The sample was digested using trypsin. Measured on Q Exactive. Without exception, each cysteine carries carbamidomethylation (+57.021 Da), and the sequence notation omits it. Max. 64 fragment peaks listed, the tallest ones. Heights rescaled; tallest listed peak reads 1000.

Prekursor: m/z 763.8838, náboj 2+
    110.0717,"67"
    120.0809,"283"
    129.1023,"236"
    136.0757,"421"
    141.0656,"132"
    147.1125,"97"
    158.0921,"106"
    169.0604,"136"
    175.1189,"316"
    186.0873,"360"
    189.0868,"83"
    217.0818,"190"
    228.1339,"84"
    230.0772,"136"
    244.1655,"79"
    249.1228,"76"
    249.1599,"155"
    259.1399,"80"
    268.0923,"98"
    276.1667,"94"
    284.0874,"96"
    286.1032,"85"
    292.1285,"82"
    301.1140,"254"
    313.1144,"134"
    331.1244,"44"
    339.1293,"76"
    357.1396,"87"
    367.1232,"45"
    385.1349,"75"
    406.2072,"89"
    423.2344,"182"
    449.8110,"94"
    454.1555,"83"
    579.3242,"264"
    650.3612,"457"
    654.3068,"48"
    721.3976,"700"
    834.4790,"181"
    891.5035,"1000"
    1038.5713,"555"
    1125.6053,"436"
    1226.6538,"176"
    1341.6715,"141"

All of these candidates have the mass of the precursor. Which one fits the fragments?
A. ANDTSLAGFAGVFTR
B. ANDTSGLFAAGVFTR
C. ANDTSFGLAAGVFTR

Candidate C, ANDTSFGLAAGVFTR. b and y ions matched: 11 for A, 12 for B and 14 for C.

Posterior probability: 99%
Peak annotations:
120.0809: Imm-F
158.0921: a2
169.0604: b2-NH3
175.1189: y1
186.0873: b2
189.0868: int. TS
217.0818: int. DT
228.1339: int. AGV
230.0772: int. ND
249.1228: int. FT
259.1399: y2-NH3
276.1667: y2
284.0874: b3-NH3
292.1285: int. SFG
301.1140: b3
313.1144: int. NDT-H2O
331.1244: int. NDT
385.1349: b4-NH3
406.2072: y3-NH3
423.2344: y3
579.3242: y5
650.3612: y6
721.3976: y7
834.4790: y8
891.5035: y9
1038.5713: y10
1125.6053: y11
1226.6538: y12
1341.6715: y13